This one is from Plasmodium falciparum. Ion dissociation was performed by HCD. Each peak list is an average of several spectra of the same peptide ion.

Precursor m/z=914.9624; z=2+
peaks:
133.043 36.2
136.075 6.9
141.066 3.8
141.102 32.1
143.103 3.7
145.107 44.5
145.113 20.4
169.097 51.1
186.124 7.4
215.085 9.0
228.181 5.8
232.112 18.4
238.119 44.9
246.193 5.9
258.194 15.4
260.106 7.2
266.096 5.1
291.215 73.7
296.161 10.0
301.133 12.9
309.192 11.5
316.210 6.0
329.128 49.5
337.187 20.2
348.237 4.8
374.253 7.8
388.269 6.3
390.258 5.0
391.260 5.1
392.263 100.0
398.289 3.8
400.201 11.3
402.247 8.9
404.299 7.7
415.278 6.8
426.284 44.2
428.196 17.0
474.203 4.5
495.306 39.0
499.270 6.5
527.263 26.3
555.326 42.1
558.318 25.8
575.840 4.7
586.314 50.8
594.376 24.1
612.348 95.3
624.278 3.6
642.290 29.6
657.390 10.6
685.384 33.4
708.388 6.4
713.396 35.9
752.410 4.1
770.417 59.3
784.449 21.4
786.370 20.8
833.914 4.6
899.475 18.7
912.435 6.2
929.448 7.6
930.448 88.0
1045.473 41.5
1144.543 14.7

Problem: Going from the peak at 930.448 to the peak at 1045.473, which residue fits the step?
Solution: The interval measures 115.025 and matches aspartate (D), residue mass 115.027.

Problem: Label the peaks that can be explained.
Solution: 291.215 -> y1, 392.263 -> y2, 555.326 -> y3, 612.348 -> y4, 713.396 -> y5, 770.417 -> y6, 930.448 -> y7, 1045.473 -> y8, 1144.543 -> y9, 786.370 -> y13^2, 258.194 -> b1, 426.284 -> b3, 586.314 -> b4, 685.384 -> b5, 784.449 -> b6, 899.475 -> b7, 374.253 -> y2-H2O, 752.410 -> y6-H2O, 912.435 -> y7-H2O, 398.289 -> a3, 558.318 -> a4, 657.390 -> a5, 141.102 -> internal-PA-CO, 169.097 -> internal-PA, 232.112 -> internal-C(cam)V-CO, 260.106 -> internal-C(cam)V, 329.128 -> internal-PAC(cam), 428.196 -> internal-PAC(cam)V, 474.203 -> internal-C(cam)VVD, 527.263 -> internal-PAC(cam)VV, 642.290 -> internal-PAC(cam)VVD, 133.043 -> immonium C(cam), 136.075 -> immonium Y, 145.107 -> cleaved tag

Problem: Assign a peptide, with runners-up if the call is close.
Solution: (itraq4)-LPAC(cam)VVDC(cam)GTGYTK(itraq4)
Confidence: 99%

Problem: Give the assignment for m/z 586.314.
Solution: For m/z 586.314, the assignment is b4: the first 4 residues (LPAC), charge 1+.

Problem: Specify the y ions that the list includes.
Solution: y1, y2, y3, y4, y5, y6, y7, y8, y9 and y13.